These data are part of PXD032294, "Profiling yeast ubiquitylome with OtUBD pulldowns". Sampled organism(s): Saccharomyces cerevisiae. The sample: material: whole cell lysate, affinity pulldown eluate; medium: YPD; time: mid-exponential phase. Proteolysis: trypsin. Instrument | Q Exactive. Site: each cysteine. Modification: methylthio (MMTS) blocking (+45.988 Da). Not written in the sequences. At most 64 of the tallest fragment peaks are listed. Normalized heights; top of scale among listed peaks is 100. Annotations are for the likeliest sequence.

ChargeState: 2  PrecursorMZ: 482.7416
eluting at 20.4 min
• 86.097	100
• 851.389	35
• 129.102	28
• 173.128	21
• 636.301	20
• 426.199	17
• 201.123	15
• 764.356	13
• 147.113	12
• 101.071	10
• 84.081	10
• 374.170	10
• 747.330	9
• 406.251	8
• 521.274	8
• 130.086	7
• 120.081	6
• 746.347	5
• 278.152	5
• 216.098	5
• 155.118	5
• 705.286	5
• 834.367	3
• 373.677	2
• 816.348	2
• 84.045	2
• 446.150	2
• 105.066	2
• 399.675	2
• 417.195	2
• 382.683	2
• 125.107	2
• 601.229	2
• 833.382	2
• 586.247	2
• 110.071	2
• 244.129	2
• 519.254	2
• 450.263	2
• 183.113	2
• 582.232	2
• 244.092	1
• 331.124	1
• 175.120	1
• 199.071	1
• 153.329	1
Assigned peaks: 84.045 is imm. Q-NH3, 84.081 is imm. K-NH3, 86.097 is imm. L/I, 101.071 is imm. Q, 129.102 is y1-H2O, 130.086 is y1-NH3, 147.113 is y1, 173.128 is a2, 183.113 is b2-H2O, 201.123 is b2, 216.098 is int. SQ, 244.092 is int. QD, 244.129 is int. DK, 278.152 is y2, 331.124 is int. SQD, 373.677 is y6-H2O++, 374.170 is y6-NH3++, 382.683 is y6++, 406.251 is y3, 417.195 is y7-H2O++, 426.199 is y7++, 446.150 is int. SQDD, 521.274 is y4, 636.301 is y5, 746.347 is y6-H2O, 747.330 is y6-NH3, 764.356 is y6, 833.382 is y7-H2O, 834.367 is y7-NH3, 851.389 is y7
Candidate peptides:
- LSQDDKMK	99%
Modified residues: none | Elemental formula: C39H69N11O15S | Monoisotopic mass: 963.4695 Da | Mass error: -0.9 ppm | Bond coverage: 7 of 7 | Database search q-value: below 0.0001 | Taxon: Saccharomyces cerevisiae | Residues the ladder does not order: none